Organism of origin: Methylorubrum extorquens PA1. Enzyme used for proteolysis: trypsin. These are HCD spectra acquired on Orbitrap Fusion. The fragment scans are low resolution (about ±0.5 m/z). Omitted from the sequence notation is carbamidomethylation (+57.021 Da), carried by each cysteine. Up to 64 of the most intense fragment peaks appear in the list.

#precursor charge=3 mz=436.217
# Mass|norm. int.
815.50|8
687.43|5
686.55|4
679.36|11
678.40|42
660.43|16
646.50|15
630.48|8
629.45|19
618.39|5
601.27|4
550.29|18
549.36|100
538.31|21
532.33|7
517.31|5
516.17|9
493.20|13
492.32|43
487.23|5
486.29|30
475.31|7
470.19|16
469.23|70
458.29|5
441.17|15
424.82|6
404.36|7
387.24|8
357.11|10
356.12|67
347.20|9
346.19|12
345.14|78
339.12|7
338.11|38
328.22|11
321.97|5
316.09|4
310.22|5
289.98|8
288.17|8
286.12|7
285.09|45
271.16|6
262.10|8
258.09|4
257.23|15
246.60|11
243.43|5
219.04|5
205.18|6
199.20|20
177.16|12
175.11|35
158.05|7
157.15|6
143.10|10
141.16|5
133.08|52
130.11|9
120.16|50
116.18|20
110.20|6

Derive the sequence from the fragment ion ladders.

From precursor m/z 436.217 and charge 3+, the neutral mass comes to 1305.629 Da.

Starting from water plus a proton (19.018), the y series reads from the C-terminus:
y1 175.11: +156.09 = R
y2 288.17: +113.06 = L/I
y3 345.14: +56.97 = G
y4 492.32: +147.18 = F
y5 549.36: +57.04 = G
y6 678.40: +129.04 = E
Interval from the last y ion to the full peptide (MH+): 628.24 = a gap (residues unknown)

b ions, from the N-terminus, starting at a proton (1.007):
b2 285.09: +284.08 = possibly F + H, or H + M(+15.99), or K/Q + R
b3 356.12: +71.03 = A
b4 469.23: +113.11 = L/I

Across the two ladders, b 469.23 to the complement of y 678.40: 160.01 = C(+57.02)

Putting the steps together: (284.08 Da)ALCEGFGLR. This is not a full sequence. L is written for L/I.

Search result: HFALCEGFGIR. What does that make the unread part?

HF accounts for the 284.08 gap (calc. 284.127).
The whole peptide comes to 1305.629 Da, against 1305.629 measured.

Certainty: 99%
Assignments:
120.16 → imm. F
143.10 → b2++
157.15 → y1-H2O
158.05 → y1-NH3
175.11 → y1
246.60 → y4++
257.23 → a2
271.16 → y2-NH3
285.09 → b2
288.17 → y2
328.22 → y3-NH3 or a3
338.11 → b3-H2O
345.14 → y3
356.12 → b3
357.11 → b3 iso1
469.23 → b4
470.19 → b4 iso1
475.31 → y4-NH3
492.32 → y4
493.20 → y4 iso1
532.33 → y5-NH3
549.36 → y5
550.29 → y5 iso1
678.40 → y6
679.36 → y6 iso1